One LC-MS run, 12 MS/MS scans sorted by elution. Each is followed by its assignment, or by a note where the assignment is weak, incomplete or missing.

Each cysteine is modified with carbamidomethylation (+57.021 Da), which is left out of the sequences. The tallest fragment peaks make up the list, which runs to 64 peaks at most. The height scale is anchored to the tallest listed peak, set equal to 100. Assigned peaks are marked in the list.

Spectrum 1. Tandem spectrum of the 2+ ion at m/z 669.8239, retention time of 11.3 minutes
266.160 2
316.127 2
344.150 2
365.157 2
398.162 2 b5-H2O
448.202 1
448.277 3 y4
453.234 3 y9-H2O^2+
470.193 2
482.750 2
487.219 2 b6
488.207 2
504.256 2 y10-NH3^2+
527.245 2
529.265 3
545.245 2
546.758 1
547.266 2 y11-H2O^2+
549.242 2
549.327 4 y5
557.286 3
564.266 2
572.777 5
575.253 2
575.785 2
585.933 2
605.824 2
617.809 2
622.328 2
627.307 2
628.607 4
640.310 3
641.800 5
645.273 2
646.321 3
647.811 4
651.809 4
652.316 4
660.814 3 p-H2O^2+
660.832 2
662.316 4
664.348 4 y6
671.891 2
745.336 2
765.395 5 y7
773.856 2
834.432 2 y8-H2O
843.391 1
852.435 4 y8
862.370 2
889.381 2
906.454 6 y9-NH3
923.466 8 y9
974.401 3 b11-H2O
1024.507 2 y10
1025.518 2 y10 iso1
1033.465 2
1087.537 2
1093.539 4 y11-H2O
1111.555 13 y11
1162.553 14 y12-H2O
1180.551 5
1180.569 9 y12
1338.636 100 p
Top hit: SAS(-18.01)STASTDTTLSK
Confidence: leaning
Other possibilities: SASS(-18.01)TASTDTTLSK [doubtful]; S(-18.01)ASSTASTDTTLSK [doubtful]
These differ only in where the modification sits.

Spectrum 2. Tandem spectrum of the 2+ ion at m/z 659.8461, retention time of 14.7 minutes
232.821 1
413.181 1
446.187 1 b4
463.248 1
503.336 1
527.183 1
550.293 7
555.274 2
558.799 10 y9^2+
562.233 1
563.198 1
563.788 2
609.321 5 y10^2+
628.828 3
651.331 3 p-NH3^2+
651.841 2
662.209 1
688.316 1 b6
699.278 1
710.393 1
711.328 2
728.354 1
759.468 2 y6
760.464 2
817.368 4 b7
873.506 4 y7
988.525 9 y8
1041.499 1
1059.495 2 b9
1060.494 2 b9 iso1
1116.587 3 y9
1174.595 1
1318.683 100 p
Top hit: TTQDNKEIELK
Confidence: confident
Formula: C55H95N15O22
Mass error: +0.0 ppm
Share of listed intensity explained: 81%
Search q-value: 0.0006

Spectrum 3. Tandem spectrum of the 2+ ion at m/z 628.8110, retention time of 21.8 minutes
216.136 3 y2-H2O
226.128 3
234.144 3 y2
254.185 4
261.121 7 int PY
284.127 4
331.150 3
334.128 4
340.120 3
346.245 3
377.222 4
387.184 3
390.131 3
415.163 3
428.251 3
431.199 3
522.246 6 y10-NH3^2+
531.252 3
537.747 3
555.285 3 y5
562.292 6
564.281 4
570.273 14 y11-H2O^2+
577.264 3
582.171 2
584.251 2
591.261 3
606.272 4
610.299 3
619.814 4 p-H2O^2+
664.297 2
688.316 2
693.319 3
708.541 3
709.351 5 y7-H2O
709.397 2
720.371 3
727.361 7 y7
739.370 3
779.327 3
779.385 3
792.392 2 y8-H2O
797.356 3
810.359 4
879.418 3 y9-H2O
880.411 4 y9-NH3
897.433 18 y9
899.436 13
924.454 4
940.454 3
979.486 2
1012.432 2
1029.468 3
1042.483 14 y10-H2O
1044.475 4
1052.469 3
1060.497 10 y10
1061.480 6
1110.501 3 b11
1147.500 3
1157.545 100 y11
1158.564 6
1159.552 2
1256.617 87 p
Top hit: VPYST(-18.01)ATGYTSK
Confidence: leaning
Other possibilities: VPYSTAT(-18.01)GYTSK [doubtful]; VPYS(-18.01)TATGYTSK [doubtful]
These differ only in where the modification sits.

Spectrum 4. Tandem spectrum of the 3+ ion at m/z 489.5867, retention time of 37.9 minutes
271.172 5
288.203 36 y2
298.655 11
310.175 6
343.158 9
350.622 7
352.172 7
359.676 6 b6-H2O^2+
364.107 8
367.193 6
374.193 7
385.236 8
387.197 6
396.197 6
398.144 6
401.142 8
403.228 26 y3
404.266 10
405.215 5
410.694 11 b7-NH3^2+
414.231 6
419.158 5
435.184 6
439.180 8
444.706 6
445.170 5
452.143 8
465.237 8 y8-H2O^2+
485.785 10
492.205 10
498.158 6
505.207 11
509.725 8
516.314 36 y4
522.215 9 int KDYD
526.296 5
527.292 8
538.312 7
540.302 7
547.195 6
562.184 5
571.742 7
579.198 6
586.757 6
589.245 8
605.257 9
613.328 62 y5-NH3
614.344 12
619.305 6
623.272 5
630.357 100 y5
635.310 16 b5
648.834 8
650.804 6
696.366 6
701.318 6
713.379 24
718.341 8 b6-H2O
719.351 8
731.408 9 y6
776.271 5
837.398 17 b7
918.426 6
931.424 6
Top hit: LKDYDTTNLDIR
Confidence: confident
Formula: C63H103N17O23
Mass error: -2.0 ppm
Share of listed intensity explained: 48%
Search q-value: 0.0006

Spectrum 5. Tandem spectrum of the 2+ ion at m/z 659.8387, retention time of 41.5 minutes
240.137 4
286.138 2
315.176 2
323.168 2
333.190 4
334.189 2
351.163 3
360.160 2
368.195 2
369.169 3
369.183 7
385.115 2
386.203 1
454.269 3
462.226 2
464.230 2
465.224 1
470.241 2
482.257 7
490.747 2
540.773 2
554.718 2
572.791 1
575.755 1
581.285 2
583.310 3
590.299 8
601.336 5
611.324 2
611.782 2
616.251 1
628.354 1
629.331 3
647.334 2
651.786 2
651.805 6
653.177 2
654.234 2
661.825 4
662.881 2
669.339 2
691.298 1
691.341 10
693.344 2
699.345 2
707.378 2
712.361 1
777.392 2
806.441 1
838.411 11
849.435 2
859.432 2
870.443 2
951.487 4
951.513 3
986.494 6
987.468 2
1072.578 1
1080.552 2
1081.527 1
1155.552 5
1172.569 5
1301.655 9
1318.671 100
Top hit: no peptide assigned

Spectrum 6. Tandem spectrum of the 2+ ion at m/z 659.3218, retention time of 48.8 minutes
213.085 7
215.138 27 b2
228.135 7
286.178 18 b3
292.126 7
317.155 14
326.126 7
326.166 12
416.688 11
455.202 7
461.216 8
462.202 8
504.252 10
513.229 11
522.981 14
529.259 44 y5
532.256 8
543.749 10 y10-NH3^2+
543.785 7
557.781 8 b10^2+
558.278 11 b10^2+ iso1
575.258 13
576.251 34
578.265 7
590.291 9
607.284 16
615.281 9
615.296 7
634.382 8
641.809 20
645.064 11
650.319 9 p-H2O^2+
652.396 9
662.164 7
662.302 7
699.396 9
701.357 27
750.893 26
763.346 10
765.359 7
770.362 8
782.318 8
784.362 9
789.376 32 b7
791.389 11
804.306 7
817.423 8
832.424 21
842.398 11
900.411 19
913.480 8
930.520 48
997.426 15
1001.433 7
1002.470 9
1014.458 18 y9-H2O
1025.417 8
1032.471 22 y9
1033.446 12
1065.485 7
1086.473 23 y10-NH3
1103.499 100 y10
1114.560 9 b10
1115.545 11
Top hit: TIAEDKMPDLNA
Confidence: tentative

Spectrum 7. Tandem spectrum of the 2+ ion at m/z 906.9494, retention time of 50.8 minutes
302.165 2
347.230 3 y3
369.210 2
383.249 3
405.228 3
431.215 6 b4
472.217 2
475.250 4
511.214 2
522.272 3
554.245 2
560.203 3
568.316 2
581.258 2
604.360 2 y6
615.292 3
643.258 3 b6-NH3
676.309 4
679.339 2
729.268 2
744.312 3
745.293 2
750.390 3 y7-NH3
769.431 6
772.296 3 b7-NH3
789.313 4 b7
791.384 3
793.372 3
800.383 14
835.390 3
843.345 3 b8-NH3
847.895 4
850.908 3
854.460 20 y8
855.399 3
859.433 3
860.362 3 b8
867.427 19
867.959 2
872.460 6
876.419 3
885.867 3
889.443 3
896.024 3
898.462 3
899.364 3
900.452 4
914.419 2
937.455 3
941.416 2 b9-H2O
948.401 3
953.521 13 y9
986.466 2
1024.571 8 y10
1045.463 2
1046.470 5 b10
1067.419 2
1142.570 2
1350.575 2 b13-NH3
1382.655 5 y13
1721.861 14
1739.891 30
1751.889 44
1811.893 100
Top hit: ITSEN(+0.98)NEAVSYASVSIK
Confidence: tentative
Other possibilities: ITSENN(+0.98)EAVSYASVSIK [doubtful]
These differ only in where the modification sits.

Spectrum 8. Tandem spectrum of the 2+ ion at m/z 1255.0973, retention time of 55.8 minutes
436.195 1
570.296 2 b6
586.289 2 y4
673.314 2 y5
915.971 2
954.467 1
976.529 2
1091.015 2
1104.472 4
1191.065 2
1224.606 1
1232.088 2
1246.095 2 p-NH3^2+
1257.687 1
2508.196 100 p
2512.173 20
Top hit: IGGNIDYIKDENKYPDSYFEK at M+1
Confidence: tentative
Other possibilities: IGGNIDYIKDEN(+0.98)KYPDSYFEK [doubtful]
Deamidation and a 13C precursor both add about 1 Da.

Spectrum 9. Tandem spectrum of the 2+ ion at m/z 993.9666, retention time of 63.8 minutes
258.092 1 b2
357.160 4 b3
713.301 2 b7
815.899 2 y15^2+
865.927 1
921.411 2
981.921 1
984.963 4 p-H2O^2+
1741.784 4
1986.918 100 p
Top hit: PCVPGSDGLLESYEHAQK
Confidence: tentative

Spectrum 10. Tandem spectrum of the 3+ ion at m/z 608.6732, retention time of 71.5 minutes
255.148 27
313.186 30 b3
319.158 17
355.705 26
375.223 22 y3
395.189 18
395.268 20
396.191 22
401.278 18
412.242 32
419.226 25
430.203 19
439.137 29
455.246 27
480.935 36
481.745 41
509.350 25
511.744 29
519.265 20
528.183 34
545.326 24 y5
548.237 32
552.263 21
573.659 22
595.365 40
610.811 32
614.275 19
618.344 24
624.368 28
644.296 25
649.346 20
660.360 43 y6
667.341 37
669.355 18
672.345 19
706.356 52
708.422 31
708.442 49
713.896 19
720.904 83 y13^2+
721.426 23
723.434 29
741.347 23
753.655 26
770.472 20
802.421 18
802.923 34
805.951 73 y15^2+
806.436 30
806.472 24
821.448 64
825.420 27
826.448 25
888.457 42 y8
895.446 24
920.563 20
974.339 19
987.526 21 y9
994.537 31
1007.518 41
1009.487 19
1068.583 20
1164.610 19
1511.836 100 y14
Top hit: NVVAPDKLVDIN(+0.98)GLDLK
Confidence: confident
Formula: C81H138N20O27
Mass error: -3.4 ppm
Share of listed intensity explained: 23%
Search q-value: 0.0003

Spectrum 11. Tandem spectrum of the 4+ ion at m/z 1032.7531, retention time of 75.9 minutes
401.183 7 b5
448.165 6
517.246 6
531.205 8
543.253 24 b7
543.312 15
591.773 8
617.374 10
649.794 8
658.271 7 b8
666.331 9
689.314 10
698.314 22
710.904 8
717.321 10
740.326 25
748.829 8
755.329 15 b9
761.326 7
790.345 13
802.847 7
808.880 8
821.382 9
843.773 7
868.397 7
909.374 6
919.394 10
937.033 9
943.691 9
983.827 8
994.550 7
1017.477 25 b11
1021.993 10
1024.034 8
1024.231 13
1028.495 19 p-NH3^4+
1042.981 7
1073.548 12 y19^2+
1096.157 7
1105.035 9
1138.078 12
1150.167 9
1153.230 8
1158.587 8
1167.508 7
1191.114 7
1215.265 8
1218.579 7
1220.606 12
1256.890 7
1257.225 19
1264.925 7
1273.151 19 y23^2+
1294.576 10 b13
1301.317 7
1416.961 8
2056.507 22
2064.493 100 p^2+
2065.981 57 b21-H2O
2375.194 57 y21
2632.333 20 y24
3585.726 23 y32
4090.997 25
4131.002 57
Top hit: TGAGNAADPYVYNTTSGITQTSSIN(+0.98)SHDWFGALINLNKK
Confidence: doubtful
Other possibilities: TGAGNAADPYVYNTTSGITQTSSINSHDWFGALIN(+0.98)LNKK [doubtful]; TGAGNAADPYVYNTTSGITQTSSINSHDWFGALINLN(+0.98)KK [doubtful]
These differ only in where the modification sits.

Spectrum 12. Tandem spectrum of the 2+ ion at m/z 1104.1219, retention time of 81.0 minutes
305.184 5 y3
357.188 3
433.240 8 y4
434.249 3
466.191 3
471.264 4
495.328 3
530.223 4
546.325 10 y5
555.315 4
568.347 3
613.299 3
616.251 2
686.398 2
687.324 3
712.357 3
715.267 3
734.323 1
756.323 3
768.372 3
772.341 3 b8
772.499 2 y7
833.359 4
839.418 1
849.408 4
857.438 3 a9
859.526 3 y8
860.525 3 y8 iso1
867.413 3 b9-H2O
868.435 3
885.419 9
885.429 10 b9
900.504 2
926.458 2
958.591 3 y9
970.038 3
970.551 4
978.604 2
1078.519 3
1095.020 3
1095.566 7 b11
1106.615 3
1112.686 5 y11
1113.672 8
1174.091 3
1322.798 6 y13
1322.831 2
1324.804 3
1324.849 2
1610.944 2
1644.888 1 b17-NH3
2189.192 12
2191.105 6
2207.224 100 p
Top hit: GLVSDQN(+0.98)GLPLPGVSIIIQGTK
Confidence: leaning
Other possibilities: GLVSDQ(+0.98)NGLPLPGVSIIIQGTK [doubtful]
These differ only in where the modification sits.

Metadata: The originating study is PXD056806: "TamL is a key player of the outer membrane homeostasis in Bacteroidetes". organism=Flavobacterium johnsoniae. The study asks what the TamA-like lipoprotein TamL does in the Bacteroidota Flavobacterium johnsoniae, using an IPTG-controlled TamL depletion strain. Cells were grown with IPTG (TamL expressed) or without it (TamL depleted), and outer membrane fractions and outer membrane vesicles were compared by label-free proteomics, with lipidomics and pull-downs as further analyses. Sample conditions: medium: CYE medium. Proteolysis: trypsin. Instrument for these spectra: timsTOF Pro.